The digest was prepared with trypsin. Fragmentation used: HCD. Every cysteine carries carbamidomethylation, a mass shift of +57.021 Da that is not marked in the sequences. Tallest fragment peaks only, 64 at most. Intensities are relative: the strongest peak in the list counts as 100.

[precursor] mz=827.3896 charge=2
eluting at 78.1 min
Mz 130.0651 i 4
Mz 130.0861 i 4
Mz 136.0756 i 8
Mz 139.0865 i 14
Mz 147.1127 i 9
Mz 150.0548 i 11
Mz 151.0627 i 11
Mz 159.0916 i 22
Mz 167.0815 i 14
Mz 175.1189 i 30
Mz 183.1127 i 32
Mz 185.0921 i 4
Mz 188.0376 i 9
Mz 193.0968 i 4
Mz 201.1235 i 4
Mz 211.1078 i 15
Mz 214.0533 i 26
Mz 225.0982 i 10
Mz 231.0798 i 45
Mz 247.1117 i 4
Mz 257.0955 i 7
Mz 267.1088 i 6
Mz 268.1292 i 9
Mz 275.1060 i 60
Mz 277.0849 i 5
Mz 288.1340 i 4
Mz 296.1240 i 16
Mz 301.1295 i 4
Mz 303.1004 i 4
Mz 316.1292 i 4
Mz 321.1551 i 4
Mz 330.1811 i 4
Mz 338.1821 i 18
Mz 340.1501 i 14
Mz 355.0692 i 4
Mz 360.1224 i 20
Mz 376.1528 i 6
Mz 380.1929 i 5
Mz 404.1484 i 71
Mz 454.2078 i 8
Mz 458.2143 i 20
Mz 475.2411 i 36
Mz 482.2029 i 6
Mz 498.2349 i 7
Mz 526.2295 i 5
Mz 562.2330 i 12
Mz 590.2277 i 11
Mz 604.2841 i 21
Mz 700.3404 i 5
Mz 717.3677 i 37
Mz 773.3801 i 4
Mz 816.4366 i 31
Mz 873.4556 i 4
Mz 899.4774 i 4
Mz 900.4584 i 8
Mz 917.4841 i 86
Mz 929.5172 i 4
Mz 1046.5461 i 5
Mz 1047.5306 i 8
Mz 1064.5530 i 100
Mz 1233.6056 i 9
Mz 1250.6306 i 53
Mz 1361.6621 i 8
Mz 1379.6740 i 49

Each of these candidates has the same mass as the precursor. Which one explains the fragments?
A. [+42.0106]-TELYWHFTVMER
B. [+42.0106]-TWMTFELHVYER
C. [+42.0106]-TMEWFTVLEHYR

Answer: C
Count the b and y ions that match: 1 for A, 3 for B and 13 for C.

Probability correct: 99%
Peak identities:
ion	m/z
y1	175.1189
y2	338.1821
y3	475.2411
y4	604.2841
y5	717.3677
y6	816.4366
y7	917.4841
y8	1064.5530
y9	1250.6306
y10	1379.6740
b2	275.1060
b3	404.1484
b4	590.2277
y2-NH3	321.1551
y3-NH3	458.2143
y5-NH3	700.3404
y7-H2O	899.4774
y7-NH3	900.4584
y8-H2O	1046.5461
y8-NH3	1047.5306
y9-NH3	1233.6056
y10-H2O	1361.6621
b2-H2O	257.0955
a2	247.1117
a3	376.1528
a4	562.2330
internal TV-H2O	183.1127
internal TV	201.1235
internal EH	267.1088
internal EW-CO	288.1340
internal HY	301.1295
internal EW	316.1292
internal LEH	380.1929
immonium Y	136.0756
immonium W	159.0916